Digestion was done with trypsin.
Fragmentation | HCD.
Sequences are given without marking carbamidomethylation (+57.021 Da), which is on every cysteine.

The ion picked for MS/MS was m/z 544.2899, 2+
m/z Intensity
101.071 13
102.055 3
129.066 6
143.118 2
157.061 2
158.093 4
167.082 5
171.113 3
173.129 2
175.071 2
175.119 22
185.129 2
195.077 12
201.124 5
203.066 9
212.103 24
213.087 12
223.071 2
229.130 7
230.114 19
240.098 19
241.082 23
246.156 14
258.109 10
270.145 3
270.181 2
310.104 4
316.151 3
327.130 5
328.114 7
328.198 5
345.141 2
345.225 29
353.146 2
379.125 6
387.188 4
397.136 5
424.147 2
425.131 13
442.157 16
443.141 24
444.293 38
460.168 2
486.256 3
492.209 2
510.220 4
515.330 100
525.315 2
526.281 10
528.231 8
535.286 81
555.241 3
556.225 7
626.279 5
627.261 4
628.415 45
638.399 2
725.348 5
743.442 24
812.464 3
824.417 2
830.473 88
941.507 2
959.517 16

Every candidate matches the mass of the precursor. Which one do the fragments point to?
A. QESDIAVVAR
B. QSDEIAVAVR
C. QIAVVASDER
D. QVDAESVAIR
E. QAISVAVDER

A, namely QESDIAVVAR.

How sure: 99%
Annotated peaks: 515.330 -> y5, 830.473 -> y8, 535.286 -> prec-H2O²⁺, 628.415 -> y6, 444.293 -> y4, 345.225 -> y3, 443.141 -> b4-NH3, 743.442 -> y7, 241.082 -> b2-NH3, 175.119 -> y1, 240.098 -> b2-H2O, 230.114 -> a2, 442.157 -> b4-H2O, 959.517 -> y9, 246.156 -> y2, 101.071 -> a1, 258.109 -> b2, 203.066 -> SD internal, 328.114 -> b3-NH3, 556.225 -> b5-NH3, 229.130 -> y2-NH3, 626.279 -> b6-H2O, 725.348 -> b7-H2O, 328.198 -> y3-NH3, 327.130 -> b3-H2O, 627.261 -> b6-NH3, 387.188 -> SDIA internal, 158.093 -> y1-NH3, 171.113 -> AV internal, 102.055 -> Imm-E, 555.241 -> b5-H2O, 316.151 -> SDI internal, 812.464 -> y8-H2O, 941.507 -> y9-H2O, 270.181 -> AVV internal, 824.417 -> b8-H2O, 175.071 -> SD-CO internal, 345.141 -> b3, 460.168 -> b4, 185.129 -> IA internal, 143.118 -> AV-CO internal